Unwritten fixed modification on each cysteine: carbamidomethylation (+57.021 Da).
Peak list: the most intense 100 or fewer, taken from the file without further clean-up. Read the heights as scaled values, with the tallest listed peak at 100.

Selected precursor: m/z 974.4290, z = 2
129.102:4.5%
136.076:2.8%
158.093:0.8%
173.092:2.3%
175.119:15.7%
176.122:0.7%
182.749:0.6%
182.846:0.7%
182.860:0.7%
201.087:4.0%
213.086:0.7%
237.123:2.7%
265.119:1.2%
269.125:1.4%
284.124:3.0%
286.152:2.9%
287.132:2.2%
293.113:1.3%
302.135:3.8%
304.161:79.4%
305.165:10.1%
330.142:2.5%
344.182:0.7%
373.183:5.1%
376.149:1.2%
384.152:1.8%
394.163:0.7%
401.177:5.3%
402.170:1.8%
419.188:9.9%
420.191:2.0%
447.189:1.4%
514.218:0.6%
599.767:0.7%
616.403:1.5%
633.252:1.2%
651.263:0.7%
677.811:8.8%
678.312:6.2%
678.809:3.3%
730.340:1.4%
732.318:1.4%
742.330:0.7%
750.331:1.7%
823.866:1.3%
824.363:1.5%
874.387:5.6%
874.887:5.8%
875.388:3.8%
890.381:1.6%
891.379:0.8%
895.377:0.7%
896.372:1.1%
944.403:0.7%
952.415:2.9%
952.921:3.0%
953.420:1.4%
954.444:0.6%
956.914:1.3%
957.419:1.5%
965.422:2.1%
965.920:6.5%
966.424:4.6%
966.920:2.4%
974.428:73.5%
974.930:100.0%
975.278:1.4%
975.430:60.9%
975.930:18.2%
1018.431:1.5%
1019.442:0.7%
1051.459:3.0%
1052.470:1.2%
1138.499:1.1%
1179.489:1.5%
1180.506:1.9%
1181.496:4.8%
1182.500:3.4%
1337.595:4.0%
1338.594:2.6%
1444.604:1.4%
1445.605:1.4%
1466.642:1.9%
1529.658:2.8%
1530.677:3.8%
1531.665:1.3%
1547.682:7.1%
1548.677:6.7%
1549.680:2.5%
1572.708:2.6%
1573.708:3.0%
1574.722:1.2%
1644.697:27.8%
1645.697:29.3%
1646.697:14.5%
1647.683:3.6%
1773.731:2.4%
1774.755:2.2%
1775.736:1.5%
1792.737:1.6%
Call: AETYEGVYQCTARN(deam)ER
Confidence: 90%
Modifications: deamidation on N14
Error: +0.3 ppm
Species: Homo sapiens
Annotated peaks:
- y(1), 175.119
- y(2), 304.161
- y(3), 419.188
- y(9)^2, 599.767
- y(11)^2, 677.811
- y(12)^2, 742.330
- y(13)^2, 823.866
- y(14)^2, 874.387
- b(2), 201.087
- b(3), 302.135
- b(6), 651.263
- b(7), 750.331
- b(13), 1529.658
- b(14), 1644.697
- b(15), 1773.731
- y(1)-NH3, 158.093
- y(2)-H2O, 286.152
- y(2)-NH3, 287.132
- y(3)-H2O, 401.177
- y(6)-NH3, 730.340
- y(7)-NH3, 890.381
- y(8)-NH3, 1018.431
- y(9)-H2O, 1180.506
- y(9)-NH3, 1181.496
- y(11)-NH3, 1337.595
- y(12)-NH3, 1466.642
- b(3)-H2O, 284.124
- b(4)-H2O, 447.189
- b(6)-H2O, 633.252
- b(7)-H2O, 732.318
- b(8)-H2O, 895.377
- a(2), 173.092
- prec-H2O^2, 965.422
- prec-NH3^2, 965.920
- prec^2, 974.428
- TY-CO internal, 237.123
- TY internal, 265.119
- YE internal, 293.113
- ETY-H2O internal, 376.149
- ETY internal, 394.163
- imm(Y), 136.076
- y(1) iso1, 176.122
- y(2) iso1, 305.165
- y(3) iso1, 420.191
- y(11)^2 iso1, 678.312
- y(11)^2 iso2, 678.809
- y(13)^2 iso1, 824.363
- y(14)^2 iso1, 874.887
- y(14)^2 iso2, 875.388
- y(7)-NH3 iso1, 891.379
- prec-NH3^2 iso1, 966.424
- prec-NH3^2 iso2, 966.920
- prec^2 iso1, 974.930
- prec^2 iso2, 975.430
- prec^2 iso3, 975.930
- y(8)-NH3 iso1, 1019.442
- y(9)-NH3 iso1, 1182.500
- y(11)-NH3 iso1, 1338.594
- b(14) iso1, 1645.697
- b(14) iso2, 1646.697

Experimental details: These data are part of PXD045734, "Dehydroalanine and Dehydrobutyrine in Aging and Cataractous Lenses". Origin (species): Homo sapiens. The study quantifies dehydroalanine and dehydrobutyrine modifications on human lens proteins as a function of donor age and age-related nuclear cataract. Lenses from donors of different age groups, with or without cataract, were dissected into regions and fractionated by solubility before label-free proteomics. Conditions of this sample: material: lens fiber cells; extract: urea-insoluble fraction. Enzyme: trypsin. MS2 spectra: HCD, acquired on Q Exactive.